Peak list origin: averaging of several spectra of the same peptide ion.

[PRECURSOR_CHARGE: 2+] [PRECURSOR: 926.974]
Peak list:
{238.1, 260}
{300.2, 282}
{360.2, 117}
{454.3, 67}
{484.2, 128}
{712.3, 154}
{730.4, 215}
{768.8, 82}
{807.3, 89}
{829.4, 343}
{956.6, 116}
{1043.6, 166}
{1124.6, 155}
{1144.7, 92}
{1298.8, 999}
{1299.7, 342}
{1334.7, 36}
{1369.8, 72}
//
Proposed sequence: TPTPSAPGTSVQPSANNVK (probable)
PTMs: none
Matched intensity: 71%
Cleavages seen: 8 of 18
Fragment matches: y3 = 360.2, y9 = 956.6, y10 = 1043.6, y11 = 1144.7, y13 = 1298.8, y14 = 1369.8, b3 = 300.2, b5 = 484.2, b12 = 1124.6, y7-NH3 = 712.3, y13+i = 1299.7

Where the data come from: The biological source of the sample is Zea mays. Fragmentation | HCD. Expect fragment mass errors of up to 0.5 m/z.